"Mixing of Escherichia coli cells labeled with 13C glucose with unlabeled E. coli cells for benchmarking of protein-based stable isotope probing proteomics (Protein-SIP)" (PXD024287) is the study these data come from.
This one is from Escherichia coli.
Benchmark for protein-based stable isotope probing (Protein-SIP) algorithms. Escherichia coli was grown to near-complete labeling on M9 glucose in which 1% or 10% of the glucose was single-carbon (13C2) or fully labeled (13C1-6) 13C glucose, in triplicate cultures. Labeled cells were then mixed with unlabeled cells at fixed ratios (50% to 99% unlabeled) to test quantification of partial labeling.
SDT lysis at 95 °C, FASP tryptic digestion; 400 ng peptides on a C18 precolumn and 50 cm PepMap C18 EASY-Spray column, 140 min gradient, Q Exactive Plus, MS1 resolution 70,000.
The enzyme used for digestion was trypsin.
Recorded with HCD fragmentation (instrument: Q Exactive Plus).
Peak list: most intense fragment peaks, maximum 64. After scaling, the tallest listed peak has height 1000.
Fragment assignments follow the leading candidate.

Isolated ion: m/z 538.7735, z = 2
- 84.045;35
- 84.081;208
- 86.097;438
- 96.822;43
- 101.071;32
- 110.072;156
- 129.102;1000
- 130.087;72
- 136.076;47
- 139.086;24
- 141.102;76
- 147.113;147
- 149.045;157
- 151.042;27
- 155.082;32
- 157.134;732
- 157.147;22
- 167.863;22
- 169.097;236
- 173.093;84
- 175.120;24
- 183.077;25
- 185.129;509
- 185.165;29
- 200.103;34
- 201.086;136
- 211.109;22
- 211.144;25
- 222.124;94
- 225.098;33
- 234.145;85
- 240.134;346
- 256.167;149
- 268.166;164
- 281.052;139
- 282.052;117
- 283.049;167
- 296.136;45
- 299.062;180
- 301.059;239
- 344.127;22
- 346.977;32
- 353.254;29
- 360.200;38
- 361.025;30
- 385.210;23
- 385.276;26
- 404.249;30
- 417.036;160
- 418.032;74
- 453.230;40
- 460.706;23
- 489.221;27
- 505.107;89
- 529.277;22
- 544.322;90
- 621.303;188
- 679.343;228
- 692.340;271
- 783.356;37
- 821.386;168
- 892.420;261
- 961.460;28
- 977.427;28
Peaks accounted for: imm. E-H2O = 84.045 | imm. K-NH3 = 84.081 | imm. L/I = 86.097 | y1-H2O = 129.102 | y1-NH3 = 130.087 | y1 = 147.113 | a2 = 157.134 | b2 = 185.129 | b3 = 256.167 | b4 = 385.210 | y4 = 404.249 | y6 = 621.303 | y7 = 692.340 | y8 = 821.386 | y9 = 892.420
Putative peptide: ALAEAGC(cam)SAVK [secure]
Calculated mass: 1075.5332 Da
Precursor error: -0.7 ppm
Bond coverage: 6 of 10
Organism: Escherichia coli
Neutral mass: 1075.532 Da
Residues the ladder does not order: A1-L2, G6-C7, S8-V10